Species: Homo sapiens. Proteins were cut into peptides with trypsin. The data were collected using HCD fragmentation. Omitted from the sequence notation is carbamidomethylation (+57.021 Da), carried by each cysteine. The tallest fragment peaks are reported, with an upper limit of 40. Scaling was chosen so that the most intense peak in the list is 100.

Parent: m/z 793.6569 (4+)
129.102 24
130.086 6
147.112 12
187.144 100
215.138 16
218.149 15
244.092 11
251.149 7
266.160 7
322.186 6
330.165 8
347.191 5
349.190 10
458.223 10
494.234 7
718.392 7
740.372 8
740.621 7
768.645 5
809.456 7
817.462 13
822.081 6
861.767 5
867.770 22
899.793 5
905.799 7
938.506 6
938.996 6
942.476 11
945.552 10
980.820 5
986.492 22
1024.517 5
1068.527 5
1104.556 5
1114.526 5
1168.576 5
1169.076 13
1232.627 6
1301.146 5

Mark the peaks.
147.112	y1 +K
218.149	y2 +A
349.190	y3 +M
718.392	y6 +QQL
817.462	y7 +V
945.552	y8 +K
809.456	y13++
1068.527	y17++
1168.576	y19++ +EA
1232.627	y20++ +K
822.081	y20+++
1301.146	y21++ +H
867.770	y21+++
986.492	y24+++ +DQI
215.138	b2 +TI
330.165	b3 +D
458.223	b4 +Q
129.102	y1-H2O
130.086	y1-NH3
1169.076	b19-H2O++
187.144	a2
244.092	int(DQ)
251.149	int(IH)
266.160	int(HK)
494.234	int(DQIH)

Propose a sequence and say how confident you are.
TIDQIHKEAEMEEHREHIKVQQLMAK - 99%

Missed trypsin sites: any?
Yes, 3; the enzyme did not cut after K7, R15 and K19.

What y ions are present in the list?
y1, y2, y3, y6, y7, y8, y13, y17, y19, y20, y21 and y24.